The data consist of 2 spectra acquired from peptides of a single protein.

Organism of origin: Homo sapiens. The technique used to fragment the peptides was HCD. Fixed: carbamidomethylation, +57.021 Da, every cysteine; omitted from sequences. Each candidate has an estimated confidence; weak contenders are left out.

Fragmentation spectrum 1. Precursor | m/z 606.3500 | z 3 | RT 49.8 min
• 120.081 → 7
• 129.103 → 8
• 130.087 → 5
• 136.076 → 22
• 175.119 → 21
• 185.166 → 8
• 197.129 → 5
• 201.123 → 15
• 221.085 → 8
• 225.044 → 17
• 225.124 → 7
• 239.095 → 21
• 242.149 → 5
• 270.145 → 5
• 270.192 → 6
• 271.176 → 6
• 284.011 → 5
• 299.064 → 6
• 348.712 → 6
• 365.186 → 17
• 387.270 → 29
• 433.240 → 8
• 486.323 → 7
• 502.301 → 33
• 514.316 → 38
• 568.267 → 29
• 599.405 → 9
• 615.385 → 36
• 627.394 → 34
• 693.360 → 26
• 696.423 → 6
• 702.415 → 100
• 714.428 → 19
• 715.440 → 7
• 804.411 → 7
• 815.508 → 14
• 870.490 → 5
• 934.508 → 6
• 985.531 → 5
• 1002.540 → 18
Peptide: RLPFLSSSNLSLDVLR [high, 99%]
Peak identities: 120.081 = imm. F; 175.119 = y1; 201.123 = internal LS; 270.192 = b2; 271.176 = y2-NH3; 348.712 = b6-H2O^2; 387.270 = y3; 486.323 = a4; 502.301 = y4; 514.316 = b4; 599.405 = a5; 615.385 = y5; 627.394 = b5; 696.423 = b6-H2O; 702.415 = y6; 714.428 = b6; 815.508 = y7; 870.490 = b8-H2O; 1002.540 = b9

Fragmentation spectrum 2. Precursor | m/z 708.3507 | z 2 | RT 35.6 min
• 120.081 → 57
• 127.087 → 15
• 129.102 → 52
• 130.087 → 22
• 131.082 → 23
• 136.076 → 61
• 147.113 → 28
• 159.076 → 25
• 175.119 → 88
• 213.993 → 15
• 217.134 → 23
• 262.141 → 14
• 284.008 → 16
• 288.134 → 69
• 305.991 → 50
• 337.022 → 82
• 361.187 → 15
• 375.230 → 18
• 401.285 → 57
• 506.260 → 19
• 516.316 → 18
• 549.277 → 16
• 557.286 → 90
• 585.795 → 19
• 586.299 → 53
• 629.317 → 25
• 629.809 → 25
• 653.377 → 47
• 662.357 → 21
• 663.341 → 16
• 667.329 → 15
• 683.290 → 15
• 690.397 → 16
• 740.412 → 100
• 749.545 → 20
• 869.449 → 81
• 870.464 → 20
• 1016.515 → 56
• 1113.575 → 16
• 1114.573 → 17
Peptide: SASGPFESHDLLR [high, 99%]
Peak identities: 120.081 = imm. F; 131.082 = a2; 159.076 = b2; 175.119 = y1; 401.285 = y3; 516.316 = y4; 557.286 = y9^2; 585.795 = y10^2; 629.317 = y11^2; 653.377 = y5; 740.412 = y6; 869.449 = y7; 1016.515 = y8; 1113.575 = y9; 1114.573 = y9 iso1

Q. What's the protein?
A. Proteasome maturation protein (POMP, Q9Y244).

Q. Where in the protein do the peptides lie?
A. SASGPFESHDLLR (20-32), RLPFLSSSNLSLDVLR (91-106).

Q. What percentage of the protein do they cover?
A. Coverage = 29/141 residues = 21%.